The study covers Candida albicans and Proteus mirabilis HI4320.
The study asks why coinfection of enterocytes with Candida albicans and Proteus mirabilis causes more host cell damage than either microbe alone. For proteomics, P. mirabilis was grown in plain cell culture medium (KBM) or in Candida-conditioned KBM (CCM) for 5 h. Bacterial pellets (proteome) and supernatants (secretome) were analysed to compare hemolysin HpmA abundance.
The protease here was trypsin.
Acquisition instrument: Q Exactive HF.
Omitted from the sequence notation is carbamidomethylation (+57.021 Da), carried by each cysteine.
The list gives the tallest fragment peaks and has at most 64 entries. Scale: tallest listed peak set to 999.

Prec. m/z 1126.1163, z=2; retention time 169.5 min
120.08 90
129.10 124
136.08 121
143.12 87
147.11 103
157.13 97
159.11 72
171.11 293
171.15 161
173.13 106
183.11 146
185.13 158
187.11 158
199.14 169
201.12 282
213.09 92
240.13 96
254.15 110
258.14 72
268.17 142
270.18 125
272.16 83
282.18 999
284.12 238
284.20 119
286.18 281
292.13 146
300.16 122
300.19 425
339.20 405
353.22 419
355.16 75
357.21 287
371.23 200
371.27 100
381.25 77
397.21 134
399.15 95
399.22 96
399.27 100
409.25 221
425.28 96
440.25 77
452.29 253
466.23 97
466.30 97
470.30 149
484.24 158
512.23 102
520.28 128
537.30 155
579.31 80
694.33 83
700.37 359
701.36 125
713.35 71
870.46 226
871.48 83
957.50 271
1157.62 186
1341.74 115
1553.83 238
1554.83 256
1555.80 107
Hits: {"LSVVALDPDALSISGLYQYVK": "99%"}
Chemical formula: C104H167N23O32; Monoisotopic mass: 2250.2148 Da; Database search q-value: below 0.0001; Protein: Permease (PMI3466, B4F2N3); Precursor neutral mass: 2250.218 Da
Peaks accounted for: y1 (147.11), y3 (409.25), y4 (537.30), y5 (700.37), y7 (870.46), y8 (957.50), y10 (1157.62), y10++ (579.31), y12 (1341.74), y14 (1553.83), b2 (201.12), b3 (300.19), b5 (470.30), y1-H2O (129.10), y4-NH3 (520.28), b2-H2O (183.11), b3-H2O (282.18), b4-H2O (381.25), b5-H2O (452.29), a2 (173.13), internal VA-CO (143.12), internal AL-CO (157.13), internal SV-CO (159.11), internal VA (171.11), internal VV-CO (171.15), internal AL (185.13), internal SV (187.11), internal VV (199.14), internal DP (213.09), internal ISG-H2O (240.13), internal ALS-H2O (254.15), internal ISG (258.14), internal SVV-H2O (268.17), internal VVA (270.18), internal ALS (272.16), internal PDA (284.12), internal VAL (284.20), internal SVV (286.18), internal YQ (292.13), internal ALD (300.16), internal SVVA (357.21), internal ISGL (371.23), internal ALDP (397.21), internal DPDA (399.15), internal PDALS (484.24), Imm-Y (136.08), y14 M+1 (1554.83)